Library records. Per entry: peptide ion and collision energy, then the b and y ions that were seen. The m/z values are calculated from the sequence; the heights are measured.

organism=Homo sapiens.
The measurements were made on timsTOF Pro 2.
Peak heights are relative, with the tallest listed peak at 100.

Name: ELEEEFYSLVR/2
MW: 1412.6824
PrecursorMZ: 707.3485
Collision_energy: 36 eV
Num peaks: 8
372.177 62 b3
474.303 100 y4
501.219 73 b4
637.367 52 y5
784.435 65 y6
913.478 43 y7
1042.520 95 y8
1171.563 50 y9

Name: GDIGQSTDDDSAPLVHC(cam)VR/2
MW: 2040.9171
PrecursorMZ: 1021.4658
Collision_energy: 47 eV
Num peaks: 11
286.140 57 b3
434.218 53 y3
571.277 57 y4
670.345 80 y5
774.326 37 b8
783.429 48 y6
880.482 39 y7
889.353 43 b9
1038.551 33 y9
1091.412 100 b11
1153.578 16 y10

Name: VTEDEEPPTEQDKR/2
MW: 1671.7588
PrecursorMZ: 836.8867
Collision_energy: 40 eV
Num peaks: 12
303.214 28 y2
418.241 7 y3
445.193 40 b4
546.299 47 y4
703.278 34 b6
776.390 21 y6
873.442 18 y7
970.495 100 y8
1099.538 14 y9
1228.580 18 y10
1343.607 22 y11
1472.650 17 y12

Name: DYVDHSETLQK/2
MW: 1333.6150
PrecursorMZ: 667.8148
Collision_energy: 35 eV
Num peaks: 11
279.098 82 b2
489.303 49 y4
630.252 68 b5
705.378 100 y6
842.437 39 y7
846.326 29 b7
947.374 21 b8
957.464 73 y8
1056.532 27 y9
1060.458 26 b9
1188.517 23 b10